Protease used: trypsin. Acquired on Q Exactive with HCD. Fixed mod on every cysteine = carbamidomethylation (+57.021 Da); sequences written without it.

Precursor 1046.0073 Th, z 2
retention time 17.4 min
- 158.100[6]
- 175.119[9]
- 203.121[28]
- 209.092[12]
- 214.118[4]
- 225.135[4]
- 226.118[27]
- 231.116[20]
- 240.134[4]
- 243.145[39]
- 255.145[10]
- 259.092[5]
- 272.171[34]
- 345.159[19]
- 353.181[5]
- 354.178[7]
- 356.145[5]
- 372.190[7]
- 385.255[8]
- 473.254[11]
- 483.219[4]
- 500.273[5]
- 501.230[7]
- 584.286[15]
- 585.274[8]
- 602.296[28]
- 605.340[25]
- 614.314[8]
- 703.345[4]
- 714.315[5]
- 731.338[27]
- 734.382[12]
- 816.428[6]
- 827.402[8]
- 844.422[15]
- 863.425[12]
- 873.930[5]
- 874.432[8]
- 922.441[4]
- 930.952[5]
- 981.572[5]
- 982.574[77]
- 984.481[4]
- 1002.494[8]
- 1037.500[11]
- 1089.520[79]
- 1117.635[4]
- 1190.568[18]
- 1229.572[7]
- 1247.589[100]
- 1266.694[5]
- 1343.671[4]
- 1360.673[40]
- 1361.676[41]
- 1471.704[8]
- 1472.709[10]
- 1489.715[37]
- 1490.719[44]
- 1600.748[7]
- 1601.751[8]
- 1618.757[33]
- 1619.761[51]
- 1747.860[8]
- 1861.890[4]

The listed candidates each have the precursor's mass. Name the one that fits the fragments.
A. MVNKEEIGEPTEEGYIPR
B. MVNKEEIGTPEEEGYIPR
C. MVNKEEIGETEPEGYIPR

The answer is B.

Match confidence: 99%
What each peak is: 175.119 is y(1), 203.121 is a(2), 214.118 is internal VN, 231.116 is b(2), 243.145 is internal NK, 255.145 is y(2)-NH3, 259.092 is internal EE, 272.171 is y(2), 345.159 is b(3), 354.178 is internal NKE-H2O, 356.145 is internal PEE, 372.190 is internal NKE, 385.255 is y(3), 473.254 is b(4), 500.273 is internal KEEI, 501.230 is internal NKEE, 584.286 is b(5)-H2O, 585.274 is b(5)-NH3, 602.296 is b(5), 605.340 is y(5), 703.345 is a(6), 714.315 is b(6)-NH3, 731.338 is b(6), 734.382 is y(6), 816.428 is a(7), 827.402 is b(7)-NH3, 844.422 is b(7), 863.425 is y(7), 873.930 is y(15)²⁺, 874.432 is y(15)²⁺ isotope, 922.441 is y(16)-NH3²⁺, 930.952 is y(16)²⁺, 984.481 is b(9)-H2O, 1002.494 is b(9), 1037.500 is p-NH3²⁺, 1089.520 is y(9), 1190.568 is y(10), 1229.572 is y(11)-H2O, 1247.589 is y(11), 1360.673 is y(12), 1361.676 is y(12) isotope, 1471.704 is y(13)-H2O, 1472.709 is y(13)-H2O isotope, 1489.715 is y(13), 1490.719 is y(13) isotope, 1600.748 is y(14)-H2O, 1601.751 is y(14)-H2O isotope, 1618.757 is y(14), 1619.761 is y(14) isotope